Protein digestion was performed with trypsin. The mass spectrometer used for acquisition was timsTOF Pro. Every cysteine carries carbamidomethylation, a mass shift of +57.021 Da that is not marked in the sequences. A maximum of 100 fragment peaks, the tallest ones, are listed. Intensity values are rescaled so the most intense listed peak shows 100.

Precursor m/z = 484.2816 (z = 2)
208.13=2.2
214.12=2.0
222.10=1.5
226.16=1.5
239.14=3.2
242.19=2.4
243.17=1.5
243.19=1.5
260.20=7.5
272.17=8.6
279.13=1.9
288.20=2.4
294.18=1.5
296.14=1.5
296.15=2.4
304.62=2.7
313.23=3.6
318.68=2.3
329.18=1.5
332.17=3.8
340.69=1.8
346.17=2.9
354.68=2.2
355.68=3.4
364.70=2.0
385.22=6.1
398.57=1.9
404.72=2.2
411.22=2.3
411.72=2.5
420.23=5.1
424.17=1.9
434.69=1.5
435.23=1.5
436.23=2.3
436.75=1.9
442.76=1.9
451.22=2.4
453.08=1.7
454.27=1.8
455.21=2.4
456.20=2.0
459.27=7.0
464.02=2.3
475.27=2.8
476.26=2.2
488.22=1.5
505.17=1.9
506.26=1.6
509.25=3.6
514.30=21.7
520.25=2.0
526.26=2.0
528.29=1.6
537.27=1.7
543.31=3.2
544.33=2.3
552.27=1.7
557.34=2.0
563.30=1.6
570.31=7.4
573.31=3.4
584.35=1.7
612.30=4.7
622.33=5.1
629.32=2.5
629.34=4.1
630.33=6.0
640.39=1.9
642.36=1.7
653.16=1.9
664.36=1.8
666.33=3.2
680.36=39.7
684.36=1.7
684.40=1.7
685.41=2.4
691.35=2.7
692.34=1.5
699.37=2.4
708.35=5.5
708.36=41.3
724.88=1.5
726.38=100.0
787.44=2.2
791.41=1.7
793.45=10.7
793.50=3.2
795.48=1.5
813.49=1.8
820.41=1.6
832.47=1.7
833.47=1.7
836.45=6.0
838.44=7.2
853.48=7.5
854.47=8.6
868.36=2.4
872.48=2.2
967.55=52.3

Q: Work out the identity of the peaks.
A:
| m/z | ion |
|---|---|
| 242.19 | b2+ |
| 272.17 | y2+ |
| 354.68 | y6-H2O++ |
| 454.27 | b4+ |
| 455.21 | int. PDLE |
| 514.30 | y4+ |
| 612.30 | y5-NH3+ |
| 629.32 | y5+ |
| 726.38 | y6+ |
| 793.45 | b7+ |
| 854.47 | y7+ |

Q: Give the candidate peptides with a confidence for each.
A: IKPDLEPR
Estimated confidence: firm, 98%
Competing matches: none in contention

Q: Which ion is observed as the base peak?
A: The identity of the m/z 726.38 peak is y6+: the last 6 residues (PDLEPR), charge 1+.